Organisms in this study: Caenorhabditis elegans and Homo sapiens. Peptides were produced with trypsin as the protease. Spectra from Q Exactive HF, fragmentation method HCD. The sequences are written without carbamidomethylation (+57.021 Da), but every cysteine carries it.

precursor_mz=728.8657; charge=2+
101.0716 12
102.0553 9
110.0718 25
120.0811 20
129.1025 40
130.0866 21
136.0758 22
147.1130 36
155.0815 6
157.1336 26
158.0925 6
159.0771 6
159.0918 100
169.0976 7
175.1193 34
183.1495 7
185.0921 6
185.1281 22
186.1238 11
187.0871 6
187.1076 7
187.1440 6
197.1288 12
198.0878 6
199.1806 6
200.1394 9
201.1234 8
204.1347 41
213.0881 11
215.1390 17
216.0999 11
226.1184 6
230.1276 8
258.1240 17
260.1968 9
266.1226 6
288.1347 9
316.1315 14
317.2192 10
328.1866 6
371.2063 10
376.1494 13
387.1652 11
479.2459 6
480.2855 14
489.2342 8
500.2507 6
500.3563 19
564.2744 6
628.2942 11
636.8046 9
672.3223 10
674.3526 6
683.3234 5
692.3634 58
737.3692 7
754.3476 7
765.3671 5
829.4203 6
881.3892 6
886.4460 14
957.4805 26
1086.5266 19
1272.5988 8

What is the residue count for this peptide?
Peptide length = 13 residues.

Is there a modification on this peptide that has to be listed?
No, none.

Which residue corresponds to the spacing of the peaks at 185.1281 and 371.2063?
That is a gap of 186.0782, so it matches tryptophan (W) (residue mass 186.0793).

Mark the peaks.
147.1130 -> y1 | 204.1347 -> y2 | 317.2192 -> y3 | 480.2855 -> y4 | 692.3634 -> y6 | 829.4203 -> y7 | 886.4460 -> y8 | 957.4805 -> y9 | 479.2459 -> y9(2+) | 1086.5266 -> y10 | 1272.5988 -> y11 | 636.8046 -> y11(2+) | 672.3223 -> y12(2+) | 185.1281 -> b2 | 371.2063 -> b3 | 500.2507 -> b4 | 765.3671 -> b7 | 489.2342 -> b9(2+) | 129.1025 -> y1-H2O | 130.0866 -> y1-NH3 | 186.1238 -> y2-H2O | 187.1076 -> y2-NH3 | 674.3526 -> y6-H2O | 628.2942 -> y11-NH3(2+) | 157.1336 -> a2 | 737.3692 -> a7 | 185.0921 -> PD-CO internal | 213.0881 -> PD internal | 230.1276 -> AW-CO internal | 258.1240 -> AW internal | 288.1347 -> WE-CO internal | 316.1315 -> WE internal | 376.1494 -> PDY internal | 387.1652 -> AWE internal | 102.0553 -> Imm-E | 110.0718 -> Imm-H | 136.0758 -> Imm-Y | 159.0918 -> Imm-W

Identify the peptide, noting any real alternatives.
1. IAWEAGHPDYLGK | confident, 99%

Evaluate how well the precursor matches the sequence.
Using the theoretical m/z of 728.8646, one obtains an error of +1.5 ppm.

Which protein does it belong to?
glycogenin glucosyltransferase (gyg-2, O45819, Caenorhabditis elegans), residues 265 to 277.